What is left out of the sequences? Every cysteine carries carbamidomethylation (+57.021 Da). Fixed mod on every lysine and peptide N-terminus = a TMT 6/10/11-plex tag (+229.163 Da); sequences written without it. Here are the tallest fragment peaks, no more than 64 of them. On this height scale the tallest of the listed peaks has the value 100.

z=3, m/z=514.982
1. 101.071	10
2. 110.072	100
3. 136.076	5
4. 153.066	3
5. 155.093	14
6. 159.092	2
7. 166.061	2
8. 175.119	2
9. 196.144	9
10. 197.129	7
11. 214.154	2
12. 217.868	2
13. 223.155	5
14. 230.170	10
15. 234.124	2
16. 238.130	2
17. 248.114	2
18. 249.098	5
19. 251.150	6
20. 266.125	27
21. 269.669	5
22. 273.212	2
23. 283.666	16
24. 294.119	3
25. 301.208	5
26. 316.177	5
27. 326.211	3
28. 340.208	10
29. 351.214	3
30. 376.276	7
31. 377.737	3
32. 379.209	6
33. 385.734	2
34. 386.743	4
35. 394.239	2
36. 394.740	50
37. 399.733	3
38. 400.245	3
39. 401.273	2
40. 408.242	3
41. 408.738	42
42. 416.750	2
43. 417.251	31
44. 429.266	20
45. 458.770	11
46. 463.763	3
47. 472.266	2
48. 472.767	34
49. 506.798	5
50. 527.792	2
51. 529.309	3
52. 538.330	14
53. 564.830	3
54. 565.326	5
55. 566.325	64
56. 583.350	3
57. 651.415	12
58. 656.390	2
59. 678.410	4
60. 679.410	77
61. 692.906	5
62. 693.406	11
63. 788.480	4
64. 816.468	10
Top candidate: KYSGCLK (0.90)
Modifications: only the fixed ones
Molecular formula: C61[13C]12H122N13[15N]3O17S
Matched intensity: 3%
Bonds covered: 2 of 6
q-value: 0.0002
Measured neutral mass: 1541.924 Da
Explained peaks:
136.076,Imm-Y
230.170,tag ion
376.276,y1+
527.792,b5++

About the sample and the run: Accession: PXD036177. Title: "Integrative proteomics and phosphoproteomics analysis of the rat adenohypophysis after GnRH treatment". Organism(s): Rattus norvegicus. Experimental condition: material: adenohypophysis; multiplexed conditions: negative control and GnRH (gonadorelin) treated. The digest was prepared with trypsin. Instrument: Q Exactive HF; fragmentation: HCD.